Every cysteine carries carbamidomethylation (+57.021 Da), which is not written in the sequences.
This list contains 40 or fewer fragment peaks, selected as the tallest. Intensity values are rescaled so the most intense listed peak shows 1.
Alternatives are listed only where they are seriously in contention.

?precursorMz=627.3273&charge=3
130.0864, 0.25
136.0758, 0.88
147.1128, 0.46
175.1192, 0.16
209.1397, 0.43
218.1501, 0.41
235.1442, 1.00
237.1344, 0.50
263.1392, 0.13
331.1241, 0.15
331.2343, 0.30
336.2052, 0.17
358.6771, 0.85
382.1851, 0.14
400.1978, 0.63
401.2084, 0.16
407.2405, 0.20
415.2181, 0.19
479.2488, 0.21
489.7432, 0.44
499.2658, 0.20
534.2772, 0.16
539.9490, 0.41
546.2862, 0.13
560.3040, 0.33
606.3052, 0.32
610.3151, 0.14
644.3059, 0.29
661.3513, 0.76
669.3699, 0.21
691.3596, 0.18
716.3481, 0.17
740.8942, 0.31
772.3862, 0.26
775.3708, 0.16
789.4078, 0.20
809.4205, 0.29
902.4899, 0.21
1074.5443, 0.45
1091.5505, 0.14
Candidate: YVHVVAHGDLQTGGDLAK (high)
Molecular formula: C83H130N24O26; Calculated mass: 1878.9588 Da; Error: +0.7 ppm; Bond coverage: 12 of 17; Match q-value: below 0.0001; From protein: Inosine-5'-monophosphate dehydrogenase (FRAAL1140, Q0RRL4); Position in protein: 260-277
Peak labels:
130.09: y1-NH3
136.08: immonium Y
147.11: y1
209.14: int VH-CO
218.15: y2
235.14: a2
237.13: int VH
263.14: b2
331.12: int TGGD
331.23: y3
336.21: int VHV
382.19: b3-H2O
400.20: b3
407.24: int HVVA
489.74: b9^2+
499.27: b4
539.95: y16^3+
546.29: b10^2+
560.30: y6
606.31: y12^2+
610.32: b11^2+
661.35: y7
669.37: b6
691.36: y14^2+
740.89: y15^2+
772.39: y8-NH3
775.37: b15^2+
789.41: y8
809.42: y16^2+
902.49: y9
1074.54: y11

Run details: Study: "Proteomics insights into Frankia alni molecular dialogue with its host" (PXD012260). This sample is of Frankia alni ACN14a origin. Recorded for this sample: strain: ACN14a. Proteolytic enzyme: trypsin. MS used: Q Exactive.